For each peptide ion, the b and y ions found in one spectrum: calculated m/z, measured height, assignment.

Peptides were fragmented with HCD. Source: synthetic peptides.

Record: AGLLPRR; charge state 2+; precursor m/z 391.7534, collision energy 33
129.0659 90 b(2)
175.1190 999 y(1)
242.1499 450 b(3)
271.1821 180 y(4)++
327.7241 100 y(5)++
355.2340 30 b(4)
356.2348 270 y(6)++
428.2728 559 y(3)
541.3569 140 y(4)
608.3879 70 b(6)
654.4410 30 y(5)
711.4624 60 y(6)

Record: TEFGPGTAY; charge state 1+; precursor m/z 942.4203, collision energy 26
231.0975 50 b(2)
354.1660 20 y(3)
378.1660 20 b(3)
435.1874 40 b(4)
508.2402 999 y(5)
532.2402 20 b(5)
565.2617 589 y(6)
589.2617 80 b(6)
690.3093 180 b(7)
712.3301 440 y(7)
761.3464 230 b(8)

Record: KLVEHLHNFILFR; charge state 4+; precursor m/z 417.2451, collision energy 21
175.1190 40 y(1)
218.1394 50 y(3)++
274.6814 20 y(4)++
322.1874 220 y(2)
324.5189 50 b(8)+++
373.5417 120 b(9)+++
411.2364 20 b(10)+++
429.2532 50 b(7)++
435.2714 999 y(3)
475.5981 10 y(11)+++
486.2747 260 b(8)++
513.2928 40 y(12)+++
548.3555 220 y(4)
559.8089 679 b(9)++
616.3510 90 b(10)++
663.3593 10 y(10)++
695.4239 20 y(5)

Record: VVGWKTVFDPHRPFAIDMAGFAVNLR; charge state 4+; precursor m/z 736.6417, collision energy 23
175.1190 91 y(1)
360.2136 91 y(6)++
402.2459 182 y(3)
501.3144 454 y(4)
572.3515 636 y(5)
638.0052 182 y(17)+++
656.0160 545 b(17)+++
699.6962 272 b(18)+++
719.4199 272 y(6)
723.3752 636 b(19)+++
742.3823 454 b(20)+++
776.4413 999 y(7)
791.4052 182 b(21)+++
792.0757 182 y(21)+++
847.4785 363 y(8)
869.4648 182 b(15)++
983.5203 545 b(17)++
1032.5513 363 b(9)
1049.0405 182 b(18)++
1084.5591 182 b(19)++
1113.0698 272 b(20)++

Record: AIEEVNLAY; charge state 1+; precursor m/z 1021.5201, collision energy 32
182.0812 50 y(1)
185.1284 689 b(2)
253.1183 70 y(2)
314.1711 609 b(3)
443.2137 999 b(4)
542.2820 290 b(5)
656.3250 240 b(6)
769.4091 280 b(7)
840.4462 30 b(8)

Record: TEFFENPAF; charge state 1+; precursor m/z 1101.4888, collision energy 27
166.0863 10 y(1)
231.0975 320 b(2)
237.1234 80 y(2)
334.1761 999 y(3)
378.1660 599 b(3)
448.2191 460 y(4)
525.2344 260 b(4)
654.2770 360 b(5)
724.3301 40 y(6)
768.3199 340 b(6)
865.3727 90 b(7)
871.3985 60 y(7)
936.4098 100 b(8)

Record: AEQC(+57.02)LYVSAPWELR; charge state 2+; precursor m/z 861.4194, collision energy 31
175.1190 110 y(1)
201.0870 110 b(2)
288.2030 150 y(2)
329.1456 170 b(3)
417.2456 10 y(3)
489.1762 130 b(4)
602.2603 80 b(5)
603.3250 20 y(4)
700.3777 549 y(5)
765.3236 70 b(6)
771.4148 310 y(6)
858.4468 999 y(7)
957.5153 759 y(8)
1120.5786 899 y(9)
1233.6626 280 y(10)
1393.6932 230 y(11)
1521.7518 10 y(12)

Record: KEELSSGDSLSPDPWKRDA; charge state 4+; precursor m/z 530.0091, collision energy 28
258.1448 20 b(2)
294.1554 20 b(5)++
357.8455 20 y(9)+++
386.7086 240 y(6)++
423.6956 30 b(8)++
444.2221 30 y(7)++
467.2116 40 b(9)++
492.7485 290 y(8)++
500.2715 140 b(4)
510.9109 20 y(14)+++
536.2645 999 y(9)++
567.2697 20 b(11)++
587.3035 100 b(5)
592.8066 280 y(10)++
636.3226 320 y(11)++
674.3356 70 b(6)
675.3573 20 y(5)
693.8361 140 y(12)++
722.3468 100 y(13)++
731.3570 60 b(7)
765.8628 40 y(14)++
772.4100 110 y(6)
846.3840 100 b(8)
933.4160 80 b(9)
984.4897 30 y(8)

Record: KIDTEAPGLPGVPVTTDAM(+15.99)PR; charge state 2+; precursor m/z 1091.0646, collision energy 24
658.3406 714 b(6)
925.4989 999 b(9)
1003.4877 428 y(9)
1178.6416 285 b(12)
1256.6304 856 y(12)
1523.7887 571 y(15)

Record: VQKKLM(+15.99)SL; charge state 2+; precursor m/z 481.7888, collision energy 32
132.1019 100 y(1)
219.1339 230 y(2)
228.1343 350 b(2)
366.1693 70 y(3)
368.2253 30 y(6)++
416.2415 30 b(7)++
432.2546 240 y(7)++
479.2534 60 y(4)
484.3242 20 b(4)
597.4083 70 b(5)
607.3484 240 y(5)
735.4433 999 y(6)
744.4437 60 b(6)
863.5019 160 y(7)